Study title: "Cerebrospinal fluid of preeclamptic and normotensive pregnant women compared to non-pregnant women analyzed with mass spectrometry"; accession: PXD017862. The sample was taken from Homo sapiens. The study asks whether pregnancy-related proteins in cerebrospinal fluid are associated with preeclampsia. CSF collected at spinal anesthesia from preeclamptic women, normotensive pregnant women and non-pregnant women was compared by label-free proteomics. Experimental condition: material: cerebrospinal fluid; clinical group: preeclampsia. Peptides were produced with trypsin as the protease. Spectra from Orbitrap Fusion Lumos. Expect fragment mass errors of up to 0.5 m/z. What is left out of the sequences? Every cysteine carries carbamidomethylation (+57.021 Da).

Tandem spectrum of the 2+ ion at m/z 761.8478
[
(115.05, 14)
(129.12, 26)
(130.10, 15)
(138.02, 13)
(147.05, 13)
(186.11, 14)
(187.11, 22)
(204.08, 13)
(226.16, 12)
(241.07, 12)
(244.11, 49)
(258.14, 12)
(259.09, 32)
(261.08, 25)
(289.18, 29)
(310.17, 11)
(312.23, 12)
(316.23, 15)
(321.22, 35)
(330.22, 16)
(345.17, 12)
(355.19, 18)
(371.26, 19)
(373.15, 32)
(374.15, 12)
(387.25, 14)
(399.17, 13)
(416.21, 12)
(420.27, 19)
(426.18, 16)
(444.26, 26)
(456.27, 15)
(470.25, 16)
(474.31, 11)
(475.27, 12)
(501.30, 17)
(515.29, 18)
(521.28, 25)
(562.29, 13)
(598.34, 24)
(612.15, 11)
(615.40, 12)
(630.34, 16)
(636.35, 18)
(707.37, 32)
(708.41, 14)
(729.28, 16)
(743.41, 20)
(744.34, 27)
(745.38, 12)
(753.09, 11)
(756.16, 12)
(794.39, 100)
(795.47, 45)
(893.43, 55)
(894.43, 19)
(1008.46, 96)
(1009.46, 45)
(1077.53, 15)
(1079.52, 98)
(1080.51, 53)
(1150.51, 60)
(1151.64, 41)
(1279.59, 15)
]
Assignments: 147.05 (y1), 244.11 (y2), 444.26 (y4), 501.30 (y5), 615.40 (y7), 1150.51 (y13), 373.15 (b3), 707.37 (b6), 1079.52 (b12), 1279.59 (b14), 129.12 (y1-H2O), 226.16 (y2-H2O), 598.34 (y7-NH3), 355.19 (b3-H2O), 258.14 (a2), 345.17 (a3), 426.18 (b8(2+) or y4-H2O), 753.09 (precursor-H2O(2+)), 708.41 (b6 iso1), 1080.51 (b12 iso1), 1151.64 (y13 iso1)
Top candidate: ERSSSCGSGGGGISPK
Confidence in the match: 98%
Runners-up: none
Explained intensity: 38%; Cleavages seen: 7 of 15; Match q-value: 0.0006; From protein: E3 ubiquitin-protein ligase CHFR (CHFR, Q96EP1); Residues: 201-216; Organism: Homo sapiens; Measured neutral mass: 1521.681 Da; Residues the ladder does not order: E1-S3, S4-C6, G7-G9, I13-S14